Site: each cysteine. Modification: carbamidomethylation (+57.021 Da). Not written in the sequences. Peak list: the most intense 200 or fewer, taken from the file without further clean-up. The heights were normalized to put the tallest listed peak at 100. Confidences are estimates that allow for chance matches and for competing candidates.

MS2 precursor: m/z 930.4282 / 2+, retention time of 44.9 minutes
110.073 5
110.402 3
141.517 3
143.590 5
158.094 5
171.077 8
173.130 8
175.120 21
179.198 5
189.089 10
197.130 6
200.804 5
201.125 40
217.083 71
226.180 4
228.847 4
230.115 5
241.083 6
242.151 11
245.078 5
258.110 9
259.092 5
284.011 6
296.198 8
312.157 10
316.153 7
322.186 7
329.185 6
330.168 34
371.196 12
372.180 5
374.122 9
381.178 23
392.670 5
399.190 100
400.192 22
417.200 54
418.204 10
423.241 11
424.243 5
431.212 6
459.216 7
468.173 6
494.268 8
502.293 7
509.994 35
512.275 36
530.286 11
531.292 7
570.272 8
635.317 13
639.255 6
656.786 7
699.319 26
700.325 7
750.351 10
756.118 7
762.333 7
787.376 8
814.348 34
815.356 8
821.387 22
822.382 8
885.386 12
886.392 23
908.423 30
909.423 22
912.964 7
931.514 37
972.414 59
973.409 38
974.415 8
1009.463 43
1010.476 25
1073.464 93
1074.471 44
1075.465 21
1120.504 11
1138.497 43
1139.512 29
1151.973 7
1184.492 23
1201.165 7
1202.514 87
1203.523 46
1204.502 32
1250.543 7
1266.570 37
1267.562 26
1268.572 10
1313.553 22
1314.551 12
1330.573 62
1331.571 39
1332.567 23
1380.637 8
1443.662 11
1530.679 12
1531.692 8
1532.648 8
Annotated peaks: [(175.12, "y1 +R"), (322.19, "y2 +F"), (423.24, "y3 +T"), (570.27, "y4 +M(ox)"), (699.32, "y5 +E"), (814.35, "y6 +D"), (885.39, "y7 +A"), (972.41, "y8 +S"), (1073.46, "y9 +T"), (1202.51, "y10 +E"), (1330.57, "y11 +Q"), (1443.66, "y12 +L"), (1530.68, "y13 +S"), (217.08, "b2 +TD"), (330.17, "b3 +L"), (417.20, "b4 +S"), (530.29, "b5 +L"), (787.38, "b7 +QE"), (158.09, "y1-NH3"), (635.32, "y5-CH4SO"), (750.35, "y6-CH4SO"), (821.39, "y7-CH4SO"), (908.42, "y8-CH4SO"), (1009.46, "y9-CH4SO"), (1184.49, "y10-H2O"), (1266.57, "y11-CH4SO"), (1313.55, "y11-NH3"), (656.79, "y11-H2O++"), (312.16, "b3-H2O"), (399.19, "b4-H2O"), (512.28, "b5-H2O"), (189.09, "a2"), (502.29, "a5"), (173.13, "internal LS-CO"), (201.13, "internal LS"), (230.12, "internal QE-CO"), (242.15, "internal LQ"), (245.08, "internal DE"), (258.11, "internal QE"), (316.15, "internal DLS"), (329.19, "internal SLQ"), (371.20, "internal LQE"), (400.19, "b4-H2O isotope"), (418.20, "b4 isotope"), (424.24, "y3 isotope"), (531.29, "b5 isotope"), (700.33, "y5 isotope"), (815.36, "y6 isotope"), (909.42, "y8-CH4SO isotope"), (973.41, "y8 isotope"), (974.42, "y8 2nd isotope"), (1074.47, "y9 isotope"), (1075.47, "y9 2nd isotope"), (1203.52, "y10 isotope"), (1267.56, "y11-CH4SO isotope"), (1268.57, "y11-CH4SO 2nd isotope"), (1314.55, "y11-NH3 isotope"), (1331.57, "y11 isotope"), (1332.57, "y11 2nd isotope"), (1531.69, "y13 isotope")]
ID: TDLSLQETSADEM(ox)TFR (99%)
Monoisotopic mass: 1858.8255 Da; Taxon: Homo sapiens; Residues whose order the peaks leave open: T1-D2

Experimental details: The sample is from Homo sapiens. Spectra were acquired by HCD fragmentation.